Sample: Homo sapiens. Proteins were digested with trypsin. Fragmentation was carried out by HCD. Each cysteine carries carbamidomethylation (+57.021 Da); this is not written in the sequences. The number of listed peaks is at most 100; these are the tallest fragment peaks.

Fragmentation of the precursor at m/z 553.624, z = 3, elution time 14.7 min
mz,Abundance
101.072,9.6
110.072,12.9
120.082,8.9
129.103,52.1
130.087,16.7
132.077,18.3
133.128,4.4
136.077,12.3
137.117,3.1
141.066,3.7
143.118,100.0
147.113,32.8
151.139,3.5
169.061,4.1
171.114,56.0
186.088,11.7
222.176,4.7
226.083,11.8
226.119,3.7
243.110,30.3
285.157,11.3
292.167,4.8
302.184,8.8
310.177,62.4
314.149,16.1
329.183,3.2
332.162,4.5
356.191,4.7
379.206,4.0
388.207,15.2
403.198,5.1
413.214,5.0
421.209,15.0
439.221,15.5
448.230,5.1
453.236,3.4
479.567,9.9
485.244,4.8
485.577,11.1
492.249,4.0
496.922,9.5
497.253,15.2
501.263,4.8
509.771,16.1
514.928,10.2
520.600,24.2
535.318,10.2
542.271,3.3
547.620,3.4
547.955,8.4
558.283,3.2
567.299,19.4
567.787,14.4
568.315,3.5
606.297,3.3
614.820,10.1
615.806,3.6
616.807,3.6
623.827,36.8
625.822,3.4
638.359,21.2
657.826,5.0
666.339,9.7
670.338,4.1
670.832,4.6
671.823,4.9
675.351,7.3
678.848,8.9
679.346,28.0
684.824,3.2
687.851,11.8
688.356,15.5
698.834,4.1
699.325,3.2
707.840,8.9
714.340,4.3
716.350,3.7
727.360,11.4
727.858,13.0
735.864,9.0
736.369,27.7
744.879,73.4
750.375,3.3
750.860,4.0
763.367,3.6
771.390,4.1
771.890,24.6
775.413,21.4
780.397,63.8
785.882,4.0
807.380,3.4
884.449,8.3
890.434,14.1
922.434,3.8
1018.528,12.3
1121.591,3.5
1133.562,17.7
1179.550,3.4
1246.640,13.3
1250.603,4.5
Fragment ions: 147.113 is y1 +K; 310.177 is y2 +Y; 439.221 is y3 +E; 638.359 is y5 +AK; 775.413 is y6 +H; 388.207 is y6²⁺; 890.434 is y7 +D; 1018.528 is y8 +K; 509.771 is y8²⁺; 1133.562 is y9 +D; 1246.640 is y10 +L; 623.827 is y10²⁺; 687.851 is y11²⁺ +Q; 744.879 is y12²⁺ +N; 496.922 is y12³⁺; 780.397 is y13²⁺ +A; 520.600 is y13³⁺; 171.114 is b2 +VA; 285.157 is b3 +N; 413.214 is b4 +Q; 884.449 is b8; 675.351 is b12²⁺; 129.103 is y1-H2O; 130.087 is y1-NH3; 292.167 is y2-H2O; 421.209 is y3-H2O; 379.206 is y6-H2O²⁺; 501.263 is y8-NH3²⁺; 558.283 is y9-H2O²⁺; 614.820 is y10-H2O²⁺; 678.848 is y11-H2O²⁺; 679.346 is y11-NH3²⁺; 736.369 is y12-NH3²⁺; 771.390 is y13-H2O²⁺; 771.890 is y13-NH3²⁺; 666.339 is b12-H2O²⁺; 143.118 is a2; 547.620 is parent-H2O³⁺; 186.088 is internal AN; 243.110 is internal NQ; 314.149 is internal ANQ; 329.183 is internal AKE; 356.191 is internal NQL; 492.249 is internal AKEY; 101.072 is imm(Q); 110.072 is imm(H); 136.077 is imm(Y); 497.253 is y12³⁺+i; 688.356 is y11²⁺+i
Candidate: VANQLDKDHAKEYK, probability 0.99
Calculated mass: 1657.8424 Da
Bond coverage: 12 of 13
Observed mass: 1657.850 Da
Order taken from the database: A10-K11